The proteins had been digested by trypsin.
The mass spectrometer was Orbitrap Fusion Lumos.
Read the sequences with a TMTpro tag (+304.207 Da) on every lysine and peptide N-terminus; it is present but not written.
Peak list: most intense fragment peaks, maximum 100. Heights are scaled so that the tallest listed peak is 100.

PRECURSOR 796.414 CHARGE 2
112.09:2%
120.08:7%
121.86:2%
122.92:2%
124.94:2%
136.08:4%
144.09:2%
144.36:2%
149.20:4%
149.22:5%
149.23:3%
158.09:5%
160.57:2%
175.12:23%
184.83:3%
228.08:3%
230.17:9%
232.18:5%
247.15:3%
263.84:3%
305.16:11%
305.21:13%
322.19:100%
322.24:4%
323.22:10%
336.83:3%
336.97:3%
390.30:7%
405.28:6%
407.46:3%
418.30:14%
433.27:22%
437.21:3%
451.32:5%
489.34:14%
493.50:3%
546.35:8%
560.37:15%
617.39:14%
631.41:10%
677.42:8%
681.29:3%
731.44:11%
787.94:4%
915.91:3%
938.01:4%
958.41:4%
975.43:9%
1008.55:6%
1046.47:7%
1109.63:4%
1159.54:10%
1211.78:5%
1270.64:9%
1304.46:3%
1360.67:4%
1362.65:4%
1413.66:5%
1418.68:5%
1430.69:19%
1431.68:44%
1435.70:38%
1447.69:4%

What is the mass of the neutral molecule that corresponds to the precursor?
By the relation M = (m/z − 1.00728) × 2, M is 1590.813 Da.

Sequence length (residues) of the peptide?
Residues: 10.

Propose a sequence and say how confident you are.
QLANYNFDFR (99%)

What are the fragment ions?
112.09 Imm-R-NH3, 120.08 Imm-F, 136.08 Imm-Y, 158.09 y1-NH3, 175.12 y1, 305.16 y2-NH3, 305.21 tag ion, 322.19 y2, 405.28 a1, 433.27 b1, 437.21 y3, 546.35 b2, 617.39 b3, 681.29 y5-NH3, 731.44 b4, 958.41 y7-NH3, 975.43 y7, 1008.55 b6, 1046.47 y8, 1159.54 y9, 1270.64 b8

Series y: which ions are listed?
y1, y2, y3, y7, y8 and y9.

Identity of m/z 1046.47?
The identity of the m/z 1046.47 peak is y8: the last 8 residues (ANYNFDFR), charge 1+.

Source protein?
Phosphatidylserine lipase ABHD16A (Abhd16a, Q9Z1Q2), residues 145 to 154.